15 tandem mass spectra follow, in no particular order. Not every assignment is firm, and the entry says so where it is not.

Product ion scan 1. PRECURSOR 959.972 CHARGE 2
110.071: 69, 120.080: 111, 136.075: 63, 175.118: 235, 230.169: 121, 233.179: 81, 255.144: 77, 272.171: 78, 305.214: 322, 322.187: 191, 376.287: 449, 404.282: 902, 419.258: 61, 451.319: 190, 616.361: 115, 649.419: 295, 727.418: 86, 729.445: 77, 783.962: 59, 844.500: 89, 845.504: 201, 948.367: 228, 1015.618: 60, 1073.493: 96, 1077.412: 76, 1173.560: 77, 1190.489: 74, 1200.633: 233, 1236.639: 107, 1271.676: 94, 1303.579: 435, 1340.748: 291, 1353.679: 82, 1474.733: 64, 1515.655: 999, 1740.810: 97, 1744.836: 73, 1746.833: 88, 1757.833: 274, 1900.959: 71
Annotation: {"175.118": "y_1 +R", "322.187": "y_2 +F", "948.367": "y_7", "1077.412": "y_8 +E", "1190.489": "y_9 +L", "1303.579": "y_10 +L", "1515.655": "y_12 +PD", "404.282": "b_1 +[+304.2071]-V", "616.361": "b_3 +PD", "729.445": "b_4 +L", "376.287": "a_1", "120.080": "imm F", "136.075": "imm Y", "305.214": "tag ion"}
Suggested sequence: [+304.2071]-VPDLLEGC[+45.9877]QYEFR [0.90]
Protein: Titin (Ttn, A2ASS6)
Protein positions: 18862-18874
Neutral mass: 1917.929 Da

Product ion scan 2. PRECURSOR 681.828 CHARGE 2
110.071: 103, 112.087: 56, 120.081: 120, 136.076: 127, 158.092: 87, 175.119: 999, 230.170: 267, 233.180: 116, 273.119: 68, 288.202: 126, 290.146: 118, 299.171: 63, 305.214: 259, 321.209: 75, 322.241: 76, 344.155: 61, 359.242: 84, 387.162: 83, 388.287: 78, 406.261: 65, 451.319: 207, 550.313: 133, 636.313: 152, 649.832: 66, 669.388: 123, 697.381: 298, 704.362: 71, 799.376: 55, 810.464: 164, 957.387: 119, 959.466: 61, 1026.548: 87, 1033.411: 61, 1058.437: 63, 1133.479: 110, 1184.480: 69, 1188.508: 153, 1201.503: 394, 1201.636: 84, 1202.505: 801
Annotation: {"175.119": "y_1 +R", "290.146": "y_2 +D", "957.387": "y_8", "406.261": "b_1 +[+304.2071]-T", "550.313": "b_3 +SG", "697.381": "b_4 +F", "810.464": "b_5 +L", "959.466": "b_6 +C[+45.9877]", "158.092": "y_1-NH3", "273.119": "y_2-NH3", "387.162": "y_3-NH3", "669.388": "a_4", "112.087": "imm R-NH3", "120.081": "imm F", "305.214": "tag ion"}
Suggested sequence: [+304.2071]-TSGFLC[+45.9877]NDR [0.90]
Protein: Integrin beta-4 (Itgb4, A2A863)
Protein positions: 548-556
Neutral mass: 1361.641 Da

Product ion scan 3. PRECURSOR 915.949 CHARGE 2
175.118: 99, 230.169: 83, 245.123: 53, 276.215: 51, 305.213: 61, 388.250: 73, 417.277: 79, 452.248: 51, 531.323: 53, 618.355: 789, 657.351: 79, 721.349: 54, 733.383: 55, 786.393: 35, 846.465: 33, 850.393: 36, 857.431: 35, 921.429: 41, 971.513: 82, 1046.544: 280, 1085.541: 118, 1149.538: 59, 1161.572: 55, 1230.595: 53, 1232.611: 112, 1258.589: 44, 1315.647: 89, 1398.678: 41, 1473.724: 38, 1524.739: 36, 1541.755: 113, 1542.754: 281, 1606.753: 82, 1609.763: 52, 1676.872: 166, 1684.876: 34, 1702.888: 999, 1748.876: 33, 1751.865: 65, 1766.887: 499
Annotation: {"175.118": "y_1 +R", "531.323": "y_5", "618.355": "y_6 +S", "733.383": "y_7 +D", "846.465": "y_8 +L", "1046.544": "y_10 +EA", "1161.572": "y_11 +D", "1232.611": "y_12 +A", "452.248": "b_1 +[+304.2071]-M[+15.9949]", "245.123": "y_2-NH3", "1315.647": "y_13-CH4SO", "721.349": "b_4-CH4SO", "850.393": "b_5-CH4SO", "921.429": "b_6-CH4SO", "1149.538": "b_8-CH4SO", "305.213": "tag ion"}
Suggested sequence: [+304.2071]-M[+15.9949]M[+15.9949]ADEALDSGLVSR [0.99]
Modifications: a TMTpro tag on the N-terminus, oxidation on M1 and oxidation on M2
Formula: C68[13C]7H128N18[15N]2O28S2
Explained intensity: 38%
Protein: Delta(3,5)-Delta(2,4)-dienoyl-CoA isomerase, mitochondrial (Ech1, O35459)
Protein positions: 231-244
Neutral mass: 1829.883 Da

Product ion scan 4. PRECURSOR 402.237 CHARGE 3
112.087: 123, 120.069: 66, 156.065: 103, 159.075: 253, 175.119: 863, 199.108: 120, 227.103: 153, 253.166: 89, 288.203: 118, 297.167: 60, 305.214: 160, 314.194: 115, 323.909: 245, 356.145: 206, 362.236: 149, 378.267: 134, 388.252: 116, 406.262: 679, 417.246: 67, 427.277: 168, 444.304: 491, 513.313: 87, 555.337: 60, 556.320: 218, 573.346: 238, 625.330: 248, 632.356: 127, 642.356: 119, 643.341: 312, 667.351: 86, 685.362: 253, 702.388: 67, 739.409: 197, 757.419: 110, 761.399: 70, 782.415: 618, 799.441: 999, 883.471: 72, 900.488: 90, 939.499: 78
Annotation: {"175.119": "y_1 +R", "444.304": "y_3 +LR", "573.346": "y_4 +E", "702.388": "y_5 +E", "799.441": "y_6 +P", "406.262": "b_1 +[+304.2071]-T", "632.356": "b_3 +PE", "761.399": "b_4 +E", "314.194": "y_2-NH3", "427.277": "y_3-NH3", "555.337": "y_4-H2O", "556.320": "y_4-NH3", "685.362": "y_5-NH3", "782.415": "y_6-NH3", "378.267": "a_1", "199.108": "PE-CO internal", "227.103": "PE internal", "356.145": "PEE internal", "625.330": "PEELR internal", "112.087": "imm R-NH3", "305.214": "tag ion"}
Suggested sequence: [+304.2071]-TPEELRR [0.60] or [+304.2071]-TPEEIRR [0.35]
Neutral mass: 1203.689 Da

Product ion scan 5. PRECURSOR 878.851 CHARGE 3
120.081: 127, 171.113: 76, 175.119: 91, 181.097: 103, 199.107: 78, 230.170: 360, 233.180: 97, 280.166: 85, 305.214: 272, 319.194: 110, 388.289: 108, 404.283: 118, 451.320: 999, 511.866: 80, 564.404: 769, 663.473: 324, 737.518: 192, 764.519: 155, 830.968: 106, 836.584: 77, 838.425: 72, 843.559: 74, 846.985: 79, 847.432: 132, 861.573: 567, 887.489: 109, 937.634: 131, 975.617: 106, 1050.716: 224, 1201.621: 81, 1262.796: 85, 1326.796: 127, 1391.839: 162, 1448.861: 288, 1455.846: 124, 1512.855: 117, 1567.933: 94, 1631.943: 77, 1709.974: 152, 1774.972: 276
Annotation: {"451.320": "y_1 +K[+304.2071]", "564.404": "y_2 +I", "663.473": "y_3 +V", "764.519": "y_4 +T", "861.573": "y_5 +P", "975.617": "y_6 +N", "737.518": "b_1 +[+304.2071]-K[+304.2071]", "836.584": "b_2 +V", "937.634": "b_3 +T", "1050.716": "b_4 +L", "1326.796": "b_6 +M[+15.9949]E", "1455.846": "b_7 +E", "1512.855": "b_8 +G", "887.489": "b_10²⁺ +FN", "843.559": "y_5-H2O", "1262.796": "b_6-CH4SO", "1391.839": "b_7-CH4SO", "1448.861": "b_8-CH4SO", "1709.974": "b_10-CH4SO", "171.113": "PT-CO internal", "181.097": "PT-H2O internal", "199.107": "PT internal", "120.081": "imm F", "305.214": "tag ion"}
Suggested sequence: [+304.2071]-K[+304.2071]VTLM[+15.9949]EEGFNPTVIK[+304.2071] [0.99]
Modifications: a TMTpro tag on the N-terminus, a TMTpro tag on K1, oxidation on M5 and a TMTpro tag on K15
Formula: C101[13C]21H203N21[15N]6O33S
Explained intensity: 73%
Protein: Long-chain fatty acid transport protein 2 (Slc27a2, O35488)
Protein positions: 575-589
Neutral mass: 2633.531 Da

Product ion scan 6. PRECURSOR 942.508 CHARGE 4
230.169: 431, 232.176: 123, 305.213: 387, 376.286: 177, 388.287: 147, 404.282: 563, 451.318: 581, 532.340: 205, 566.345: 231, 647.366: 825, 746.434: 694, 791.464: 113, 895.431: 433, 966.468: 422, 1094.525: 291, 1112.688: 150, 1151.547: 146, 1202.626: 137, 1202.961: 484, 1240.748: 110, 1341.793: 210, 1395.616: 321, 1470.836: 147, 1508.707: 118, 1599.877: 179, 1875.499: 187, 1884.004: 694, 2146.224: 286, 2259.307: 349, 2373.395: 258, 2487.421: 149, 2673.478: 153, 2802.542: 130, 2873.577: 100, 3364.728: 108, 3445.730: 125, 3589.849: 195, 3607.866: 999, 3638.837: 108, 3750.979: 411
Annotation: {"451.318": "y_1 +K[+304.2071]", "566.345": "y_2 +D", "1112.688": "y_4 +NK[+304.2071]", "1240.748": "y_5 +Q", "1341.793": "y_6 +T", "1470.836": "y_7 +E", "1599.877": "y_8 +E", "2146.224": "y_10 +NK[+304.2071]", "2259.307": "y_11 +L", "791.464": "y_12³⁺ +I", "2487.421": "y_13 +D", "2673.478": "y_15 +GE", "404.282": "b_1 +[+304.2071]-V", "532.340": "b_2 +Q", "647.366": "b_3 +D", "746.434": "b_4 +V", "895.431": "b_5 +C[+45.9877]", "966.468": "b_6 +A", "1094.525": "b_7 +Q", "1151.547": "b_8 +G", "1395.616": "b_10 +ED", "1508.707": "b_11 +I", "376.286": "a_1", "1884.004": "precursor²⁺", "305.213": "tag ion"}
Suggested sequence: [+304.2071]-VQDVC[+45.9877]AQGEDILNK[+304.2071]EETQNK[+304.2071]DK[+304.2071] [0.90]
Protein: Spectrin alpha chain, erythrocytic 1 (Spta1, P08032)
Protein positions: 1873-1894
Neutral mass: 3766.003 Da

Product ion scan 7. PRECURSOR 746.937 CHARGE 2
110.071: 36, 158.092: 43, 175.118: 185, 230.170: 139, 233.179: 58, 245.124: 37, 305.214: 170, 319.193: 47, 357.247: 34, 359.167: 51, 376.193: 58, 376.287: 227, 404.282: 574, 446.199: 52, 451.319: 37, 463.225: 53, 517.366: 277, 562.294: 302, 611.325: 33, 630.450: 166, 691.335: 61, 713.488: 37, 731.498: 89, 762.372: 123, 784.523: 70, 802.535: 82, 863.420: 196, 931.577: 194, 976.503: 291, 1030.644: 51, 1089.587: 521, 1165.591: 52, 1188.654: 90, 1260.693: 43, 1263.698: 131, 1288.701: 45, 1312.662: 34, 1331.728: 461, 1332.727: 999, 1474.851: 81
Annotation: {"175.118": "y_1 +R", "376.193": "y_4 +GGS", "463.225": "y_5 +S", "562.294": "y_6 +V", "691.335": "y_7 +E", "762.372": "y_8 +A", "863.420": "y_9 +T", "976.503": "y_10 +L", "1089.587": "y_11 +I", "404.282": "b_1 +[+304.2071]-V", "517.366": "b_2 +I", "630.450": "b_3 +L", "731.498": "b_4 +T", "802.535": "b_5 +A", "931.577": "b_6 +E", "1030.644": "b_7 +V", "158.092": "y_1-NH3", "245.124": "y_2-NH3", "359.167": "y_4-NH3", "446.199": "y_5-NH3", "713.488": "b_4-H2O", "784.523": "b_5-H2O", "376.287": "a_1", "305.214": "tag ion"}
Suggested sequence: [+304.2071]-VILTAEVSGGSR [0.99]
Modifications: a TMTpro tag on the N-terminus
Formula: C58[13C]7H114N16[15N]2O21
Explained intensity: 63%
Protein: Sortilin (Sort1, Q6PHU5)
Protein positions: 180-191
Neutral mass: 1491.859 Da

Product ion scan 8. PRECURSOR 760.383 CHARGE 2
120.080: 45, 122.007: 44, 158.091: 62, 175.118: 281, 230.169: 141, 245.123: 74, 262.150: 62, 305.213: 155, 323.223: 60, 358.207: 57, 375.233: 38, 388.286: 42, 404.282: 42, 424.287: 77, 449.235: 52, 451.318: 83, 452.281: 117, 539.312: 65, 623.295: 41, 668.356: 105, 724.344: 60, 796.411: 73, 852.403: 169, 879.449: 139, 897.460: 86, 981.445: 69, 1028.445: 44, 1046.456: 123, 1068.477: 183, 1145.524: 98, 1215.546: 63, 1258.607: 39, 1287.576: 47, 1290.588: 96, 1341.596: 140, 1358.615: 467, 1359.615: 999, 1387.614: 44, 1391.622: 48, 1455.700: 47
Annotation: {"175.118": "y_1 +R", "262.150": "y_2 +S", "375.233": "y_3 +L", "623.295": "y_5 +C[+45.9877]V", "724.344": "y_6 +T", "852.403": "y_7 +Q", "981.445": "y_8 +E", "1068.477": "y_9 +S", "452.281": "b_1 +[+304.2071]-F", "539.312": "b_2 +S", "668.356": "b_3 +E", "796.411": "b_4 +Q", "897.460": "b_5 +T", "1046.456": "b_6 +C[+45.9877]", "1145.524": "b_7 +V", "1258.607": "b_8 +L", "158.091": "y_1-NH3", "245.123": "y_2-NH3", "358.207": "y_3-NH3", "879.449": "b_5-H2O", "1028.445": "b_6-H2O", "424.287": "a_1", "120.080": "imm F", "305.213": "tag ion"}
Suggested sequence: [+304.2071]-FSEQTC[+45.9877]VLSR [0.90]
Protein: Butyrophilin-like protein 9 (Btnl9, Q8BJE2)
Protein positions: 364-373
Neutral mass: 1518.751 Da

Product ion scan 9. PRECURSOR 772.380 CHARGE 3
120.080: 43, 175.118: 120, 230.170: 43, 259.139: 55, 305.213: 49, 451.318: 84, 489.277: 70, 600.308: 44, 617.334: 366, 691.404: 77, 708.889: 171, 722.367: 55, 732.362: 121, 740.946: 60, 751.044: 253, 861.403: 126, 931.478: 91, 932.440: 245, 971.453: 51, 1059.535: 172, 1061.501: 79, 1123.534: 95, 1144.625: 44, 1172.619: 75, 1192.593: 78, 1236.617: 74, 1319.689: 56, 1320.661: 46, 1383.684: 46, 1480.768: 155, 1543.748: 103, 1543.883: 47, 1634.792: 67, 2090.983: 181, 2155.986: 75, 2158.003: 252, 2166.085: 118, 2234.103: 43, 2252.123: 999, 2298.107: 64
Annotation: {"175.118": "y_1 +R", "489.277": "y_5", "617.334": "y_6 +Q", "732.362": "y_7 +D", "861.403": "y_8 +E", "932.440": "y_9 +A", "1192.593": "y_11 +LF", "1320.661": "y_12 +Q", "1123.534": "b_6", "1236.617": "b_7 +L", "1383.684": "b_8 +F", "259.139": "y_2-NH3", "600.308": "y_6-NH3", "1061.501": "y_10-H2O", "931.478": "b_5-CH4SO", "1059.535": "b_6-CH4SO", "1172.619": "b_7-CH4SO", "1319.689": "b_8-CH4SO", "1634.792": "b_11-CH4SO", "691.404": "a_3", "751.044": "precursor-CH4SO³⁺", "120.080": "imm F", "305.213": "tag ion"}
Suggested sequence: [+304.2071]-REEM[+15.9949]EQLFAEDQGGVTR [0.99]
Modifications: a TMTpro tag on the N-terminus and oxidation on M4
Formula: C90[13C]7H156N26[15N]2O35S
Explained intensity: 49%
Protein: Thyroid hormone receptor interactor 11 (Trip11, E9Q512)
Protein positions: 1811-1827
Neutral mass: 2314.118 Da

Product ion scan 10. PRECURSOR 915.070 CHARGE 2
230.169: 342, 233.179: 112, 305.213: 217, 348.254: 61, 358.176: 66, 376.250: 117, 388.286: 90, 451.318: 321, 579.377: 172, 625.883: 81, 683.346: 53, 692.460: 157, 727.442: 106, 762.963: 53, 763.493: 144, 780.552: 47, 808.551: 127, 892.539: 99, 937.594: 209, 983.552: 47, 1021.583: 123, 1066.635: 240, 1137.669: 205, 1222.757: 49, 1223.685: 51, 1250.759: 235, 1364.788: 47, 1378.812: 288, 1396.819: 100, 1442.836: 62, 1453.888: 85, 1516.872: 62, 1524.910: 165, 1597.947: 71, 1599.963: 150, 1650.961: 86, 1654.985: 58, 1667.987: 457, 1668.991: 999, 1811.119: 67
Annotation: {"451.318": "y_1 +K[+304.2071]", "579.377": "y_2 +Q", "692.460": "y_3 +L", "763.493": "y_4 +A", "892.539": "y_5 +E", "1021.583": "y_6 +E", "1453.888": "y_7 +K[+304.2071]", "727.442": "y_7²⁺", "376.250": "b_1 +[+304.2071]-A", "808.551": "b_2 +K[+304.2071]", "937.594": "b_3 +E", "1066.635": "b_4 +E", "1137.669": "b_5 +A", "1250.759": "b_6 +L", "625.883": "b_6²⁺", "1378.812": "b_7 +Q", "348.254": "a_1", "780.552": "a_2", "1222.757": "a_6", "305.213": "tag ion"}
Suggested sequence: [+304.2071]-AK[+304.2071]EEALQK[+304.2071] [0.99]
Modifications: a TMTpro tag on the N-terminus, a TMTpro tag on K2 and a TMTpro tag on K8
Formula: C63[13C]21H144N14[15N]6O23
Explained intensity: 50%
Protein: Dystrophin (Dmd, P11531)
Protein positions: 1205-1212
Neutral mass: 1828.125 Da

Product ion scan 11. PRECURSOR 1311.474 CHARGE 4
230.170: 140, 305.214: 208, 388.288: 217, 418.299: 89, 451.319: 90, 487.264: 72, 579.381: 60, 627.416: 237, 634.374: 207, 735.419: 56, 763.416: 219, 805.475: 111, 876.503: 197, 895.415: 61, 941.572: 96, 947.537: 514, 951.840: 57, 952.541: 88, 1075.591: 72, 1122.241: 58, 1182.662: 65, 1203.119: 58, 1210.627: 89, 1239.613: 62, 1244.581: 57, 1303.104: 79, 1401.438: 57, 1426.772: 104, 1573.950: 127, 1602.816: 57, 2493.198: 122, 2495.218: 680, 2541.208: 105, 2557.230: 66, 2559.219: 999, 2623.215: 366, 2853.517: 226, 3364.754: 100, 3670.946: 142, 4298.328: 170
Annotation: {"451.319": "y_1 +K[+304.2071]", "579.381": "y_2 +Q", "805.475": "y_4 +PE", "952.541": "y_5 +F", "1210.627": "y_7 +EE", "418.299": "b_1 +[+304.2071]-L", "634.374": "b_3 +TD", "763.416": "b_4 +E", "876.503": "b_5 +L", "947.537": "b_6 +A", "1573.950": "b_9 +PPK[+304.2071]", "735.419": "a_4", "627.416": "PPK[+304.2071] internal", "305.214": "tag ion"}
Suggested sequence: [+304.2071]-LTDELAPPK[+304.2071]PPLPEGEVPPPRPPPPEEK[+304.2071]DEEFPEQK[+304.2071] [0.90]
Modifications: a TMTpro tag on the N-terminus, a TMTpro tag on K9, a TMTpro tag on K28 and a TMTpro tag on K36
Formula: C215[13C]28H381N47[15N]8O71
Explained intensity: 35%
Protein: Vinculin (Vcl, Q64727)
Protein positions: 854-889
Neutral mass: 5241.867 Da

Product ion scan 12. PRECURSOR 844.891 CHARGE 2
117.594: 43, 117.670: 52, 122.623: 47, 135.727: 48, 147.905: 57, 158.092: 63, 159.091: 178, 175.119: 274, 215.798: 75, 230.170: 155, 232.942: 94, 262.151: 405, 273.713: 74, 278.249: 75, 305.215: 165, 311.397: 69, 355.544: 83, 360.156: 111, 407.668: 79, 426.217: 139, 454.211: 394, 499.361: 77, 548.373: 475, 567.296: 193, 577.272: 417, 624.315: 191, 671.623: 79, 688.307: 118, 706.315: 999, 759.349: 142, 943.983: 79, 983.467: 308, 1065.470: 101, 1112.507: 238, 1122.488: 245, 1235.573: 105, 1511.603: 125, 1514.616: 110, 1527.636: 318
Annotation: {"175.119": "y_1 +R", "262.151": "y_2 +S", "577.272": "y_4 +WE", "706.315": "y_5 +E", "1065.470": "y_8 +PFD", "1122.488": "y_9 +G", "1235.573": "y_10 +L", "454.211": "b_1 +[+304.2071]-C[+45.9877]", "567.296": "b_2 +L", "624.315": "b_3 +G", "983.467": "b_6 +PFD", "1112.507": "b_7 +E", "158.092": "y_1-NH3", "688.307": "y_5-H2O", "426.217": "a_1", "360.156": "PFD internal", "159.091": "imm W", "305.215": "tag ion"}
Suggested sequence: [+304.2071]-C[+45.9877]LGPFDEWESR [0.90]
Protein: Glycogen debranching enzyme (Agl, F8VPN4)
Protein positions: 136-146
Neutral mass: 1687.767 Da

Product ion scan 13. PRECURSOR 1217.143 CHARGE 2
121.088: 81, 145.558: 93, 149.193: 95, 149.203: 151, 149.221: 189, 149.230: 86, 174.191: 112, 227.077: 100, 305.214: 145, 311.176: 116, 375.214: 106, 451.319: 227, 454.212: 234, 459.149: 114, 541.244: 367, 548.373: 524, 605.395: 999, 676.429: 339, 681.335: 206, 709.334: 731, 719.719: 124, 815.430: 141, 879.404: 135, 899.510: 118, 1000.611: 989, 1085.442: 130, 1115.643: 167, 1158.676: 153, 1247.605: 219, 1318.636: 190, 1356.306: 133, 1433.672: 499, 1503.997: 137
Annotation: {"451.319": "y_1 +K[+304.2071]", "548.373": "y_2 +P", "605.395": "y_3 +G", "676.429": "y_4 +A", "1000.611": "y_7 +PNL", "1115.643": "y_8 +D", "454.212": "b_1 +[+304.2071]-C[+45.9877]", "541.244": "b_2 +S", "709.334": "b_4 +PA", "1247.605": "b_9", "1318.636": "b_10 +A", "1433.672": "b_11 +D", "681.335": "a_4", "305.214": "tag ion"}
Suggested sequence: [+304.2071]-C[+45.9877]SPAPAQELADPNLAGPK[+304.2071] [0.90]
Protein: Unconventional myosin-XVIIIa (Myo18a, A0A4Y5WWJ7)
Protein positions: 234-251
Neutral mass: 2432.271 Da

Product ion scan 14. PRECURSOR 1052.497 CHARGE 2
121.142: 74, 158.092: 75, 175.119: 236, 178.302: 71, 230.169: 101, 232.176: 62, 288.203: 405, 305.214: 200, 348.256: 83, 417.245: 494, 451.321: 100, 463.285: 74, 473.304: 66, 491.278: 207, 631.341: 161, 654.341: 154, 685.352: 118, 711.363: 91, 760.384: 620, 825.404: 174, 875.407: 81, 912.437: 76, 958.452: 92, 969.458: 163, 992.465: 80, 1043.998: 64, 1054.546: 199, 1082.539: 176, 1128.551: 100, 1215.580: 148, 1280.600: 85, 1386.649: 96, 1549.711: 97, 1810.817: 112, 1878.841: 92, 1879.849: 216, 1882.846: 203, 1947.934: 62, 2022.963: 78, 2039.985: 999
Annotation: {"175.119": "y_1 +R", "288.203": "y_2 +L", "417.245": "y_3 +E", "631.341": "y_5 +VD", "760.384": "y_6 +E", "875.407": "y_7 +D", "491.278": "b_2 +[+304.2071]-GE", "654.341": "b_3 +Y", "711.363": "b_4 +G", "825.404": "b_5 +N", "912.437": "b_6 +S", "969.458": "b_7 +G", "1082.539": "b_8 +I", "158.092": "y_1-NH3", "958.452": "y_8-CH4SO", "1128.551": "y_10-CH4SO", "1215.580": "y_11-CH4SO", "1386.649": "y_13-CH4SO", "1549.711": "y_14-CH4SO", "1280.600": "b_10-CH4SO", "463.285": "a_2", "1054.546": "a_8", "305.214": "tag ion"}
Suggested sequence: [+304.2071]-GEYGNSGIM[+15.9949]DEVDELR [0.99]
Modifications: a TMTpro tag on the N-terminus and oxidation on M9
Formula: C81[13C]7H139N21[15N]2O34S
Explained intensity: 62%
Protein: Filamin A-interacting protein 1-like (Filip1l, Q6P6L0)
Protein positions: 359-374
Neutral mass: 2102.979 Da

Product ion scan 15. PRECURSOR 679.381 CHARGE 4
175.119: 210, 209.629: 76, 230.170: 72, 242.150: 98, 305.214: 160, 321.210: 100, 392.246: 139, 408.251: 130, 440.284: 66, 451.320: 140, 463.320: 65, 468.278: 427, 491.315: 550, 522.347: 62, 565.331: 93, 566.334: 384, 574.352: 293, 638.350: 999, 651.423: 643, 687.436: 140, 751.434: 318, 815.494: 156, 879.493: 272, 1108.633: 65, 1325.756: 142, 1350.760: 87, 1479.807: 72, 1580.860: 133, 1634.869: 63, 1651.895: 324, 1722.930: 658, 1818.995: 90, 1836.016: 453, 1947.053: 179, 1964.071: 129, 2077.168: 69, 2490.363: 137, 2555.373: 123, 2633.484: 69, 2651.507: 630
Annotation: {"175.119": "y_1 +R", "209.629": "y_3²⁺ +SR", "1108.633": "y_6 +K[+304.2071]EE", "1350.760": "y_8 +LE", "1479.807": "y_9 +E", "1580.860": "y_10 +T", "1651.895": "y_11 +A", "1722.930": "y_12 +A", "1836.016": "y_13 +I", "1964.071": "y_14 +Q", "2077.168": "y_15 +L", "392.246": "b_1 +[+304.2071]-S", "491.315": "b_2 +V", "638.350": "b_3 +M[+15.9949]", "751.434": "b_4 +L", "879.493": "b_5 +Q", "1634.869": "y_11-NH3", "1818.995": "y_13-NH3", "1947.053": "y_14-NH3", "574.352": "b_3-CH4SO", "687.436": "b_4-CH4SO", "815.494": "b_5-CH4SO", "463.320": "a_2", "242.150": "LQ internal", "305.214": "tag ion"}
Suggested sequence: [+304.2071]-SVM[+15.9949]LQIAATELEK[+304.2071]EESRR [0.99]
Modifications: a TMTpro tag on the N-terminus, oxidation on M3 and a TMTpro tag on K13
Formula: C103[13C]14H202N28[15N]4O38S
Explained intensity: 64%
Protein: Troponin I, fast skeletal muscle (Tnni2, P13412)
Protein positions: 20-37
Neutral mass: 2713.495 Da

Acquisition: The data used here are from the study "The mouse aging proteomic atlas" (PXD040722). The sample was taken from Mus musculus. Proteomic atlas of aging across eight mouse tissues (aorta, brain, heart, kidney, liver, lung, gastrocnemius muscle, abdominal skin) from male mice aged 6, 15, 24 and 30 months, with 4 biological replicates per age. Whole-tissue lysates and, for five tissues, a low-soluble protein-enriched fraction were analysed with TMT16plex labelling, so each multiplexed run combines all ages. For digestion, trypsin was used. Spectrometer: Orbitrap Fusion Lumos.